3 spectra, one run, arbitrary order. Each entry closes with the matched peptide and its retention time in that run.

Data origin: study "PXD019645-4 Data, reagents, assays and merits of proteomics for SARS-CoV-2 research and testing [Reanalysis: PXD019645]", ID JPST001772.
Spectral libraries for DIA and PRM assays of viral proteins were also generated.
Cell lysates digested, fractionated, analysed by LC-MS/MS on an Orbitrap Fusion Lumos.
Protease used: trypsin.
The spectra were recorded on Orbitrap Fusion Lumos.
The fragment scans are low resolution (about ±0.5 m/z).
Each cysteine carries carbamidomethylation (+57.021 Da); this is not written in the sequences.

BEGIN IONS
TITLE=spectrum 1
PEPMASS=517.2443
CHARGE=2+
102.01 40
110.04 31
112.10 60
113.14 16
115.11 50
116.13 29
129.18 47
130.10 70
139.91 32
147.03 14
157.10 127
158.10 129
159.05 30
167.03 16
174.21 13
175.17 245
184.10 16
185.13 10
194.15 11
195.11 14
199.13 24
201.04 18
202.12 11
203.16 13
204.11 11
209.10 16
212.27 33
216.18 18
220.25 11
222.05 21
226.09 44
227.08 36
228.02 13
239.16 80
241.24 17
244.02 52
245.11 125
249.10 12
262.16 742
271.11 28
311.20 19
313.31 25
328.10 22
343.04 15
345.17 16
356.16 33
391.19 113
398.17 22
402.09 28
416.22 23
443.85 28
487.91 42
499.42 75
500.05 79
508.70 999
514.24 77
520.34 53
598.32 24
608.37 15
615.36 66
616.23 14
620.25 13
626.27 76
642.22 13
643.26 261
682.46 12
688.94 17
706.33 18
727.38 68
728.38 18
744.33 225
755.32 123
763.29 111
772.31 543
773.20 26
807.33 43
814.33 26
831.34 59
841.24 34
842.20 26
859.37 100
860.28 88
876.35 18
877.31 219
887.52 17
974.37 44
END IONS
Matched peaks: y1 (175.17), y2 (262.16), y3 (391.19), y4 (520.34), y6 (763.29), y7 (877.31), b2 (271.11), b3 (328.10), b4 (514.24), b5 (643.26), b6 (772.31), b7 (859.37), y1-H2O (157.10), y1-NH3 (158.10), y2-NH3 (245.11), b5-NH3 (626.27), b6-NH3 (755.32), a1 (129.18), a6 (744.33), a7 (831.34), precursor-H2O(2+) (508.70), b6 isotope (773.20)
Leading candidate: RNGWEESR
Reliability: very strong
Elution time: 3.1 minutes

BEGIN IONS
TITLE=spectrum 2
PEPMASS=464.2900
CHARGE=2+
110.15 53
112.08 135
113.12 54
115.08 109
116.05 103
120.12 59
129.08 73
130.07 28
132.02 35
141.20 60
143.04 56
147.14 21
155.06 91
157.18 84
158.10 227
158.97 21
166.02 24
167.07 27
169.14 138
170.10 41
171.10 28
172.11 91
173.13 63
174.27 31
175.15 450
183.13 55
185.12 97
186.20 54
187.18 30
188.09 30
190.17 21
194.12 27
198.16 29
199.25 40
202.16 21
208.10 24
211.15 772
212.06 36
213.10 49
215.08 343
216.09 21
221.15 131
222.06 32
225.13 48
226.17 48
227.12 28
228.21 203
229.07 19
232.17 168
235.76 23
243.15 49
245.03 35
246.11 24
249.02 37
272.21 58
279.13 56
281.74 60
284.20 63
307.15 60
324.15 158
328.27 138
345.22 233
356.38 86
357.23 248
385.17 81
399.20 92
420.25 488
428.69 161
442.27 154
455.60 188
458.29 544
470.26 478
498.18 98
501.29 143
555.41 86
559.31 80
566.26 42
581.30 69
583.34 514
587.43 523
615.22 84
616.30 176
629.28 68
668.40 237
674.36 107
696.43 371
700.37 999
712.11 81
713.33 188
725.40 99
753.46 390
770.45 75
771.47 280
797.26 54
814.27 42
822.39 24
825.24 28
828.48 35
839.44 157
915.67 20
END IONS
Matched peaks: y1 (175.15), y2 (232.17), y3 (345.22), y4 (458.29), y5 (587.43), y6 (700.37), y7(2+) (428.69), b2 (228.21), b4 (470.26), b5 (583.34), b6 (696.43), b7 (753.46), y1-H2O (157.18), y1-NH3 (158.10), y2-NH3 (215.08), y3-NH3 (328.27), b2-NH3 (211.15), b3-NH3 (324.15), b5-NH3 (566.26), a4 (442.27), a6 (668.40)
Leading candidate: ARLELLGR
Reliability: very strong
Elution time: 7.0 minutes

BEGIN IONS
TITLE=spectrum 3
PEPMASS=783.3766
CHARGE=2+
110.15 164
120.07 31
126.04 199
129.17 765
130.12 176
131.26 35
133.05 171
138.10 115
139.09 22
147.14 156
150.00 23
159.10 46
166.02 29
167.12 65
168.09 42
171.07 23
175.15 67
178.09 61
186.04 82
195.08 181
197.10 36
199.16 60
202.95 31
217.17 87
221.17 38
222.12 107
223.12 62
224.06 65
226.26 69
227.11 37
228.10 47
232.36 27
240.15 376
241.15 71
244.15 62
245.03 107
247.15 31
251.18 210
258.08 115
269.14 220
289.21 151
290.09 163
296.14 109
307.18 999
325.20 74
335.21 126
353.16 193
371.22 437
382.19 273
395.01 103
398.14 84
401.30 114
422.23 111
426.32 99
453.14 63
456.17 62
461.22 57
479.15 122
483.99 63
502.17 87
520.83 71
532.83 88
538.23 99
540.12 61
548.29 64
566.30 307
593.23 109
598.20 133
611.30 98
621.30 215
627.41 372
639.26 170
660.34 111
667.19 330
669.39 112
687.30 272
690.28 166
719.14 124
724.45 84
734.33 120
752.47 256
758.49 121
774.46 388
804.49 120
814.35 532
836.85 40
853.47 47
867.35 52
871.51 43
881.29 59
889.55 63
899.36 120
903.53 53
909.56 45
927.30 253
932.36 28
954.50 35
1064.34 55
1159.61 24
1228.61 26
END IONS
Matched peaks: y1 (147.14), y2 (307.18), y3 (422.23), y4 (479.15), y5 (566.30), y6 (667.19), y7 (814.35), y8 (927.30), y9 (1064.34), y9(2+) (532.83), y10(2+) (598.20), y12(2+) (719.14), b2 (258.08), b3 (371.22), b4 (502.17), b5 (639.26), b6 (752.47), b7 (899.36), y1-H2O (129.17), y2-H2O (289.21), y2-NH3 (290.09), y4-H2O (461.22), y5-H2O (548.29), y8-H2O (909.56), b2-H2O (240.15), b3-H2O (353.16), b5-H2O (621.30), b6-H2O (734.33), a5 (611.30), a7 (871.51), precursor-H2O(2+) (774.46), imm(H) (110.15), imm(F) (120.07)
Leading candidate: EKLMHLFTSGDCK
Reliability: very strong
Elution time: 7.2 minutes